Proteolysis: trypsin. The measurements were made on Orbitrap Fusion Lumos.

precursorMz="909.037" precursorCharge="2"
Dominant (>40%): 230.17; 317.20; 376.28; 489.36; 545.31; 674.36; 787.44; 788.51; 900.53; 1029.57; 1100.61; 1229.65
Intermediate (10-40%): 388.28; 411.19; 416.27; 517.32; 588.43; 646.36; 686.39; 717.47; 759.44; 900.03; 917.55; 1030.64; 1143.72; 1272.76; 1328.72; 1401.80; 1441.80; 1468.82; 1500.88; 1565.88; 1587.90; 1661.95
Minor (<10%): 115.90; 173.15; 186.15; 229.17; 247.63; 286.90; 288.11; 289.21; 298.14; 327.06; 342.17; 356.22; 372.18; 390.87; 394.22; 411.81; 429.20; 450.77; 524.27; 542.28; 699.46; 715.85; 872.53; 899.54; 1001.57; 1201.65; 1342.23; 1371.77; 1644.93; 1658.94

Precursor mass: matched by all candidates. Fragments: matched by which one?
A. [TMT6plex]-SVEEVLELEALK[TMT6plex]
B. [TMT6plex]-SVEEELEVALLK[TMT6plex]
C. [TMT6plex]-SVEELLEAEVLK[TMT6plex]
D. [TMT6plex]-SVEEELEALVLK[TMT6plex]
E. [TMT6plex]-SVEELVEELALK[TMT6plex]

C.

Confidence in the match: 0.99
Interpreted peaks:
ion	m/z
cleaved tag	230.17
a1	289.21
b1	317.20
int ELL	356.22
int EEL	372.18
y1	376.28
a2	388.28
b2	416.27
int EAEV	429.20
y6-NH3 2+	450.77
y2	489.36
a3	517.32
b3	545.31
y3	588.43
a4	646.36
b4	674.36
y4-H2O	699.46
y4	717.47
a5	759.44
b5	787.44
y5	788.51
a6	872.53
y6-H2O	899.54
precursor-H2O 2+	900.03
b6	900.53
y6	917.55
a7	1001.57
b7	1029.57
y7	1030.64
b8	1100.61
y8	1143.72
a9	1201.65
b9	1229.65
y9	1272.76
b10	1328.72
y10	1401.80
b11	1441.80
y11	1500.88